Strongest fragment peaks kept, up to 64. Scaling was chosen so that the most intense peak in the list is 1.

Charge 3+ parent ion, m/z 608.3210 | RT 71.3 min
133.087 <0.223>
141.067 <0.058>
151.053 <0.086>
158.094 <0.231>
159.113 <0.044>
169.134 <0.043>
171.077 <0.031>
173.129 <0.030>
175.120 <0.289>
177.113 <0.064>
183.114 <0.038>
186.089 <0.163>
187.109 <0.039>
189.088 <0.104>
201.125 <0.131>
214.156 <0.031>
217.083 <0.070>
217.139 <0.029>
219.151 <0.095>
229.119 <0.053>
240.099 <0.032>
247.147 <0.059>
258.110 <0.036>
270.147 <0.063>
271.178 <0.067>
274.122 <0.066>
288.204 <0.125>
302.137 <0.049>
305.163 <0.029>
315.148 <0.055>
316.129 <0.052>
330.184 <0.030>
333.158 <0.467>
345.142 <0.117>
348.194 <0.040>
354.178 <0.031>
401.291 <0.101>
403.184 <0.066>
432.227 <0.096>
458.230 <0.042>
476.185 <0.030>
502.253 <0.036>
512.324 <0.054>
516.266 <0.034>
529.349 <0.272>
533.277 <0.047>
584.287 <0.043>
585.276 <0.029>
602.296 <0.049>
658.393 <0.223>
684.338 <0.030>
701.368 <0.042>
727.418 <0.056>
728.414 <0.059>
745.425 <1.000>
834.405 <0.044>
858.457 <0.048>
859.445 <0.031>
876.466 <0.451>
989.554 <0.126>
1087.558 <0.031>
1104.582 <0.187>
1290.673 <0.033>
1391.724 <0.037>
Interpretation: NAFVTSVDLMSEQILR
Confidence: 99%
Calculated mass: 1821.9295 Da; Matched intensity: 86%; Cleavages seen: 13 of 15; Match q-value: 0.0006; Taxon: Mycolicibacterium smegmatis; Measured neutral mass: 1821.941 Da
Ion assignments: 175.120 y(1) +R, 288.204 y(2) +L, 401.291 y(3) +I, 529.349 y(4) +Q, 658.393 y(5) +E, 745.425 y(6) +S, 876.466 y(7) +M, 989.554 y(8) +L, 1104.582 y(9) +D, 1290.673 y(11) +SV, 1391.724 y(12) +T, 186.089 b(2) +NA, 333.158 b(3) +F, 432.227 b(4) +V, 533.277 b(5) +T, 834.405 b(8) +SVD, 271.178 y(2)-NH3, 512.324 y(4)-NH3, 727.418 y(6)-H2O, 858.457 y(7)-H2O, 859.445 y(7)-NH3, 1087.558 y(9)-NH3, 315.148 b(3)-H2O, 316.129 b(3)-NH3, 602.296 b(6)-H2O, 701.368 b(7)-H2O, 158.094 a(2), 305.163 a(3), 159.113 int SV-CO, 171.077 int TS-H2O, 173.129 int VT-CO, 183.114 int VT-H2O, 187.109 int SV, 189.088 int TS, 201.125 int VT, 217.083 int SE, 219.151 int FV-CO, 229.119 int DL, 240.099 int EQ-H2O, 247.147 int FV, 258.110 int EQ, 302.137 int SVD, 330.184 int FVT-H2O, 345.142 int SEQ, 348.194 int FVT, 403.184 int TSVD, 458.230 int SEQI, 476.185 int MSEQ

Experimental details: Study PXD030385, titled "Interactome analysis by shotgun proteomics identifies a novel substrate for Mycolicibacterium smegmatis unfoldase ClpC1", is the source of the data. Sampled organism(s): Mycolicibacterium smegmatis MC2 155. Recorded for this sample: strain: MC2155; treatment: anti-FLAG co-immunoprecipitation. Digestion was done with trypsin. Spectrometer: Q Exactive.